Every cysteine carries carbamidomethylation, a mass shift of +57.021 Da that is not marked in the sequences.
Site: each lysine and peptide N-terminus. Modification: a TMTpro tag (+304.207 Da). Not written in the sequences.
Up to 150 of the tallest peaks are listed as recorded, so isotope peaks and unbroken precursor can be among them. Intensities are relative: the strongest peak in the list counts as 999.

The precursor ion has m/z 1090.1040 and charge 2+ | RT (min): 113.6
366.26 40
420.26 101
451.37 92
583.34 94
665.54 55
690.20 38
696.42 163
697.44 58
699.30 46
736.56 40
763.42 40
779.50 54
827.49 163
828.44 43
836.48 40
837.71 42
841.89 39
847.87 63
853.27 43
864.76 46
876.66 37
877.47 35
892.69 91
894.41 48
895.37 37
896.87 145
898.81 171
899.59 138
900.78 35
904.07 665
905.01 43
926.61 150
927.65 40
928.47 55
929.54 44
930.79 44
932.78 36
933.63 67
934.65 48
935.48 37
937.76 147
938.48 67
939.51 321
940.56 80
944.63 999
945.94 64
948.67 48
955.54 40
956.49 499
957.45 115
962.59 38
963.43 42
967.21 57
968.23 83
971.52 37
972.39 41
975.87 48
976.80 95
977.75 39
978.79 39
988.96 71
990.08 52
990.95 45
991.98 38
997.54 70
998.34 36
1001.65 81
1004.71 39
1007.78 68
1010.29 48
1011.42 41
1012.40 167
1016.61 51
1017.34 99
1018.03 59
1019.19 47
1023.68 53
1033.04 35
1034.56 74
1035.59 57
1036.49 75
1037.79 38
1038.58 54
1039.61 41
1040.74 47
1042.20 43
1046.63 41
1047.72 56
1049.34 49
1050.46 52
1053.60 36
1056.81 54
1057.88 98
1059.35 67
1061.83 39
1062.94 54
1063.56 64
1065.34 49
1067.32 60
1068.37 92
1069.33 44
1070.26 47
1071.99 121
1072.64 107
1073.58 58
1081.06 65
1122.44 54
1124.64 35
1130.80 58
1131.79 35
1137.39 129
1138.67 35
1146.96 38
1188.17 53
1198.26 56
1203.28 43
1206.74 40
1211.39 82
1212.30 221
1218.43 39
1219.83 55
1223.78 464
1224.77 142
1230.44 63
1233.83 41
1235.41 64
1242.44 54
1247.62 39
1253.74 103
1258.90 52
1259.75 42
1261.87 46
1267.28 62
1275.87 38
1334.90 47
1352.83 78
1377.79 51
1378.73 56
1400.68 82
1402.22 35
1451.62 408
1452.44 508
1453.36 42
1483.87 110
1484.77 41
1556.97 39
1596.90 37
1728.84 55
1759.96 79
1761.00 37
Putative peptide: DYIMEPSIFNTLK [very strong]
Mods: only the fixed ones; Formula: C88[13C]14H161N17[15N]4O28S; Calculated mass: 2178.1892 Da; Share of listed intensity explained: 24%; Bonds covered: 10 of 12; Source protein: Negative elongation factor complex member C/D (Nelfcd, A0A8I6B5Y3); Residues: 56-68; Organism: Rattus norvegicus
Peak identities: 420.26 b1; 451.37 y1; 583.34 b2; 665.54 y3; 696.42 b3; 697.44 b3 isotope; 779.50 y4; 827.49 b4; 828.44 b4 isotope; 926.61 y5; 927.65 y5 isotope; 928.47 a5; 938.48 b5-H2O; 956.49 b5; 957.45 b5 isotope; 1053.60 b6; 1206.74 y8-NH3; 1223.78 y8; 1224.77 y8 isotope; 1253.74 b8; 1334.90 y9-H2O; 1352.83 y9; 1400.68 b9; 1483.87 y10; 1484.77 y10 isotope; 1596.90 y11; 1728.84 b12; 1759.96 y12; 1761.00 y12 isotope

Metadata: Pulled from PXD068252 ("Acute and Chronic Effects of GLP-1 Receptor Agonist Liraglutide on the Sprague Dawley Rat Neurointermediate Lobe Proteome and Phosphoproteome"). Sample species: Rattus norvegicus. Conditions of this sample: material: neurointermediate lobe of pituitary; strain: Sprague Dawley; fraction: 12. Digestion protease: trypsin. The instrument was Orbitrap Fusion Lumos, and the fragmentation method was CID. Low-resolution MS/MS; allow 0.5 m/z on fragment masses.